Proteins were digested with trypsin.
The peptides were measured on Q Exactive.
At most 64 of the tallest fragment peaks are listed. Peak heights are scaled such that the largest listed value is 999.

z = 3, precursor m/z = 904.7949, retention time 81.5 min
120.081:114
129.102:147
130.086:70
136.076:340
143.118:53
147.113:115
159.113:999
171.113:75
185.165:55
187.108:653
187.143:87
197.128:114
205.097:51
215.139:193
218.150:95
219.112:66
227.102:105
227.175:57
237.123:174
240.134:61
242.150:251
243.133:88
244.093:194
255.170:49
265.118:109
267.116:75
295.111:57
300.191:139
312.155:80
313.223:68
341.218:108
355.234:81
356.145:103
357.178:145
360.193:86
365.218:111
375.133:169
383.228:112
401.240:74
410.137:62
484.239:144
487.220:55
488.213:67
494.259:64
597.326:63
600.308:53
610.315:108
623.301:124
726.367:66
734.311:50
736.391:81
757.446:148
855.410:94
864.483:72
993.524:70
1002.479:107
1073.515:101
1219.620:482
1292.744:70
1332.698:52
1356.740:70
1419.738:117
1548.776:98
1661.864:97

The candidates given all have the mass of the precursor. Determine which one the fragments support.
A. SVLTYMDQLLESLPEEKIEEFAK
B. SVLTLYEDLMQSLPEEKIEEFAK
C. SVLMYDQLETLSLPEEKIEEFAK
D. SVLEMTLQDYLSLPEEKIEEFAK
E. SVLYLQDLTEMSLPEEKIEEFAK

SVLTYMDQLLESLPEEKIEEFAK, labeled A. For the b and y ions, the match counts are 18 for A, 16 for B, 15 for C, 15 for D and 15 for E.

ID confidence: 99%
Annotation: 147.113 = y1, 218.150 = y2, 365.218 = y3, 494.259 = y4, 623.301 = y5, 312.155 = y5^2, 736.391 = y6, 864.483 = y7, 993.524 = y8, 1219.620 = y10, 610.315 = y10^2, 1332.698 = y11, 1419.738 = y12, 1548.776 = y13, 1661.864 = y14, 187.108 = b2, 300.191 = b3, 401.240 = b4, 129.102 = y1-H2O, 130.086 = y1-NH3, 383.228 = b4-H2O, 159.113 = a2, 187.143 = int(LT-CO), 197.128 = int(LT-H2O), 215.139 = int(LT), 219.112 = int(FA), 227.102 = int(PE), 227.175 = int(LL), 237.123 = int(TY-CO), 242.150 = int(QL), 243.133 = int(LE), 244.093 = int(DQ), 265.118 = int(TY), 267.116 = int(YM-CO), 295.111 = int(YM), 355.234 = int(QLL), 356.145 = int(PEE), 357.178 = int(DQL), 375.133 = int(MDQ), 410.137 = int(YMD), 484.239 = int(PEEK), 488.213 = int(MDQL), 597.326 = int(PEEKI), 726.367 = int(PEEKIE), 120.081 = F immonium, 136.076 = Y immonium